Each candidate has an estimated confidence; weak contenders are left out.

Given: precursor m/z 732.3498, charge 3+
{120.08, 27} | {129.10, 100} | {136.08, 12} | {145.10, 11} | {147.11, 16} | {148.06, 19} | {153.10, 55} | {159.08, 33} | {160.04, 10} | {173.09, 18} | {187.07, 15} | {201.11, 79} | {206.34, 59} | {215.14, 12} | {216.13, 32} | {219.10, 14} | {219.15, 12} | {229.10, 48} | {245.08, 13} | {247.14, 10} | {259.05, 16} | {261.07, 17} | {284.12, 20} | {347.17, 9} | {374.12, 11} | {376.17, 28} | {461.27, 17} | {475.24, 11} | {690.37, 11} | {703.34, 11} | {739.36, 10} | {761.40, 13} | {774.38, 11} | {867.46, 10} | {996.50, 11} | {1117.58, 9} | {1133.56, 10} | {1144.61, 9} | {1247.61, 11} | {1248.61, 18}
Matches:
1. DAPMFVMGVNHEKYDNSLK [0.99]
Monoisotopic mass: 2194.0187 Da; Mass error: +4.0 ppm; Bonds covered: 9 of 18; From protein: Glyceraldehyde-3-phosphate dehydrogenase (GAPDH, P04406); Species: Homo sapiens; Precursor neutral mass: 2194.028 Da; Termini: one end was not made by the enzyme; Residues whose order the peaks leave open: D1-A2, M4-V9, Y14-D15, N16-L18
Interpreted peaks:
m/z 147.11: y1
m/z 461.27: y4
m/z 739.36: y6
m/z 867.46: y7
m/z 996.50: y8
m/z 1133.56: y9
m/z 1247.61: y10
m/z 187.07: b2
m/z 284.12: b3
m/z 129.10: y1-H2O
m/z 159.08: a2
m/z 376.17: internal PMF
m/z 475.24: internal PMFV
m/z 120.08: imm F
m/z 136.08: imm Y

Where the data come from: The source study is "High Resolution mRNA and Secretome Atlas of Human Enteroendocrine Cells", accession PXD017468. The specimen is from Homo sapiens. Recorded for this sample: material: organoid conditioned medium; treatment: forskolin; dose: 10 µM; time: 24 h secretion after 5 days differentiation; extract: 10 kDa filtrate, endogenous peptides. Digestion protease: trypsin. Instrument: Q Exactive HF, HCD.